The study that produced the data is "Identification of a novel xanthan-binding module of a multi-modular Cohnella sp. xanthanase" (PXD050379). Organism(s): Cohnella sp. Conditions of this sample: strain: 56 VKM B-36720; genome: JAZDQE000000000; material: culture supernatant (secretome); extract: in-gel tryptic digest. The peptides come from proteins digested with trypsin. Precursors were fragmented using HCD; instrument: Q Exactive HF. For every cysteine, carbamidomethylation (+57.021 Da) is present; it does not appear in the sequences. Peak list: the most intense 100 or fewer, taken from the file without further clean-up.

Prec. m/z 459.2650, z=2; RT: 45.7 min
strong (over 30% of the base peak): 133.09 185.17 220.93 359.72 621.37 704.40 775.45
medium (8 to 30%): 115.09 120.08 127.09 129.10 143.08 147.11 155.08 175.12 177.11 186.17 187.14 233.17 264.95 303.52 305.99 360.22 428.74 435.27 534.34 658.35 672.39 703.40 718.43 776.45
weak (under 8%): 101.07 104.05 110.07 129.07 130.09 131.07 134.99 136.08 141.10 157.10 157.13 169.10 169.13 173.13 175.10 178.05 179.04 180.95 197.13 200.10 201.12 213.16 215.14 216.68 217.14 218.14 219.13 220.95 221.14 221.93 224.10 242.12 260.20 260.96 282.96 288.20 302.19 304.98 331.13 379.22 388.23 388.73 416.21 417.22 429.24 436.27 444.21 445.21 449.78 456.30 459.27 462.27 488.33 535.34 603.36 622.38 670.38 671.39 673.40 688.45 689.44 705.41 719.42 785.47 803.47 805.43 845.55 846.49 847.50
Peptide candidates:
  AAGPSVFLR (prob. 99%)
Modifications: none
Molecular formula: C42H68N12O11
Mass error: +2.6 ppm
Cleavages seen: 8 of 8
Peak identities: [(359.72, "y6++"), (775.45, "y7+"), (621.37, "y5+"), (435.27, "y3+"), (115.09, "a2+"), (143.08, "b2+"), (120.08, "imm(F)"), (718.43, "y6+"), (776.45, "y7+ isotope"), (534.34, "y4+"), (360.22, "y6++ isotope"), (175.12, "y1+"), (622.38, "y5+ isotope"), (200.10, "b3+"), (388.23, "y7++"), (379.22, "y7-H2O++"), (846.49, "y8+"), (436.27, "y3+ isotope"), (288.20, "y2+"), (242.12, "internal-GPS"), (302.19, "y5-H2O++"), (388.73, "y7++ isotope"), (535.34, "y4+ isotope"), (847.50, "y8+ isotope"), (603.36, "y5-H2O+"), (224.10, "internal-GPS-H2O")]